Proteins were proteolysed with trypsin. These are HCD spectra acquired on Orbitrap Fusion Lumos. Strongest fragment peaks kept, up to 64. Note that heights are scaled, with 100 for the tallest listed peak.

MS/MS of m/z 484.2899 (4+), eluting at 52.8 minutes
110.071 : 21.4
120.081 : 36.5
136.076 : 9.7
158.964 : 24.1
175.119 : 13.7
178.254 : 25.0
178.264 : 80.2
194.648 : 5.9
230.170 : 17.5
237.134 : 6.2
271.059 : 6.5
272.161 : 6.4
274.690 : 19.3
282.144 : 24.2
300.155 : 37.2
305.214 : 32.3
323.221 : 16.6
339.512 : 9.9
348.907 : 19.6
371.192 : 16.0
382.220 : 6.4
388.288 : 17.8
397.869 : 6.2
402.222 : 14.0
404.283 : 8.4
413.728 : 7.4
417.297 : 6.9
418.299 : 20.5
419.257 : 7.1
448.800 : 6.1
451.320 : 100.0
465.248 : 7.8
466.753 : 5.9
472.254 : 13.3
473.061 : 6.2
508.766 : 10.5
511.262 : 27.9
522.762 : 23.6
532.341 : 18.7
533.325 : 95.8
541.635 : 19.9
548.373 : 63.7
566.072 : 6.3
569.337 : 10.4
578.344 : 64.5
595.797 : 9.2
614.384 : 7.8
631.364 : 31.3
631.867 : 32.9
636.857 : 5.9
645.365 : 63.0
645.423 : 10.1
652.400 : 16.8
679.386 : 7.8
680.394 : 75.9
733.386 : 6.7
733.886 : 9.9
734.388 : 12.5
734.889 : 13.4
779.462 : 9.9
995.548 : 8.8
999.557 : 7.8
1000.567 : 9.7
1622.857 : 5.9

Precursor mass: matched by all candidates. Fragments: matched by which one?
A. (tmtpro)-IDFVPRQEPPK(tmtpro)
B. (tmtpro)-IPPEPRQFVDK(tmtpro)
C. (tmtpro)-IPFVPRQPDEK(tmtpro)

Answer: A

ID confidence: 99%
Interpreted peaks: 451.320 [y_1]; 548.373 [y_2]; 274.690 [y_2 2+]; 645.423 [y_3]; 578.344 [y_7 2+]; 418.299 [b_1]; 533.325 [b_2]; 680.394 [b_3]; 779.462 [b_4]; 645.365 [b_8 2+]; 569.337 [y_7-H2O 2+]; 652.400 [a_3]; 382.220 [int. PRQ]; 511.262 [int. PRQE]; 120.081 [imm. F]; 305.214 [whole tag]